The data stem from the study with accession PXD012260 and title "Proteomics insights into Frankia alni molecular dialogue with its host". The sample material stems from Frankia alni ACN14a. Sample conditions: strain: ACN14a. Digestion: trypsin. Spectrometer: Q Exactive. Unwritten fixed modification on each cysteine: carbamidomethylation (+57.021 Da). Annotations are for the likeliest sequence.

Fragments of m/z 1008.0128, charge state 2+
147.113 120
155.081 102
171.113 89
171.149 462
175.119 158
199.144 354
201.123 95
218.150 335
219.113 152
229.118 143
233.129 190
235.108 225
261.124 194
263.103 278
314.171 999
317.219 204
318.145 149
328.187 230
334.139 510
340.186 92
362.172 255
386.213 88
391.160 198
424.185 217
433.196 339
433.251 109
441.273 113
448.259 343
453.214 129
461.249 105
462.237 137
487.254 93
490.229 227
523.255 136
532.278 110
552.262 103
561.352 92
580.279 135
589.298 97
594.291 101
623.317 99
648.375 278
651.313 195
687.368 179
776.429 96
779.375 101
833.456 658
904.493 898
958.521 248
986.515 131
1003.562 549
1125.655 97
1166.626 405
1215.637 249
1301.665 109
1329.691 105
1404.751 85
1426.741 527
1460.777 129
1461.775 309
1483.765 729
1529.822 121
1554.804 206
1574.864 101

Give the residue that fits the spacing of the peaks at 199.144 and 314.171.
A difference of 115.027 is observed; it matches aspartate (D), residue mass 115.027.

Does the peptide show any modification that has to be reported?
None.

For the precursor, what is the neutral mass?
2014.011 Da, where the mass equals 2 times (m/z − 1.00728).

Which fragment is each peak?
147.11 -> y1+ +K, 218.15 -> y2+ +A, 317.22 -> y3+ +V, 448.26 -> y4+ +M, 648.38 -> y6+ +SI, 776.43 -> y7+ +Q, 833.46 -> y8+ +G, 904.49 -> y9+ +A, 1003.56 -> y10+ +V, 1166.63 -> y11+ +Y, 1329.69 -> y12+ +Y, 1426.74 -> y13+ +P, 1483.77 -> y14+ +G, 1554.80 -> y15+ +A, 199.14 -> b2+ +VV, 314.17 -> b3+ +D, 532.28 -> b5+ +FA, 589.30 -> b6+ +G, 201.12 -> y2-NH3+, 171.15 -> a2+, 155.08 -> int(GP), 171.11 -> int(VA), 219.11 -> int(FA), 233.13 -> int(PY-CO), 235.11 -> int(DF-CO), 261.12 -> int(PY), 263.10 -> int(DF), 318.15 -> int(GPY), 334.14 -> int(DFA), 362.17 -> int(VDF), 391.16 -> int(DFAG), 424.19 -> int(PYY), 523.26 -> int(PYYV), 594.29 -> int(PYYVA), 651.31 -> int(PYYVAG)

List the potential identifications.
VVDFAGPYYVAGQSIMVAK (good, 90%)

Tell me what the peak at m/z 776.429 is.
That's y7+ at m/z 776.429, in other words the last 7 residues (QSIMVAK), charge 1+.

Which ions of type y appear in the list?
y1, y2, y3, y4, y6, y7, y8, y9, y10, y11, y12, y13, y14 and y15.